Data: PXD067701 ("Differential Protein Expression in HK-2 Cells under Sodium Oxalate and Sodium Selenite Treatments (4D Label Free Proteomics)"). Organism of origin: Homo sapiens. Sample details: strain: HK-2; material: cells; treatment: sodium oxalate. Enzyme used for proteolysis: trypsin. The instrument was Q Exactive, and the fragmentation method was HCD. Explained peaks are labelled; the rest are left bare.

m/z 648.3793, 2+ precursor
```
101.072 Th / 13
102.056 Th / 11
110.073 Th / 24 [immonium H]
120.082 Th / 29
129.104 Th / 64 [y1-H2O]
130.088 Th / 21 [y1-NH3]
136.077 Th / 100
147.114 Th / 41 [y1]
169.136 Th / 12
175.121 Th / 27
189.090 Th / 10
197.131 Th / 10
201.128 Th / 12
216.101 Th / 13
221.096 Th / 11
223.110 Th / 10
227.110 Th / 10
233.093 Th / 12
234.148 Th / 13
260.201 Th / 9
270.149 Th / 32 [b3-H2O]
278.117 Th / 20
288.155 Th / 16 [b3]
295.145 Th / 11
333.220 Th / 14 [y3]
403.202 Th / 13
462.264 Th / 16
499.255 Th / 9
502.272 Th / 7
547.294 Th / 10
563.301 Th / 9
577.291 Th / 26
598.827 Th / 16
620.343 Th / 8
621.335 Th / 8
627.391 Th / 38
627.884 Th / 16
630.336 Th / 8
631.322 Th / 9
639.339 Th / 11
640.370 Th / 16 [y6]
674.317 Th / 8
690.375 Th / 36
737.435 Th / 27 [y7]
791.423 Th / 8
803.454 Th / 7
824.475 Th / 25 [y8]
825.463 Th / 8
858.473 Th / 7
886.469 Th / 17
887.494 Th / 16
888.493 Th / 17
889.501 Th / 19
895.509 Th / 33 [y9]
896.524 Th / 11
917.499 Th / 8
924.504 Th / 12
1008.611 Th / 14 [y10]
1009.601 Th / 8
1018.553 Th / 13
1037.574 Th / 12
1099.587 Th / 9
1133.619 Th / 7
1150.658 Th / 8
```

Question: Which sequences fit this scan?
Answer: SSLLASPGHISVK, 99%

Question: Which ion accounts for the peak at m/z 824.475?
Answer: That peak, m/z 824.475, is y8: the last 8 residues (SPGHISVK), charge 1+.

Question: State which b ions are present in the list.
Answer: b3.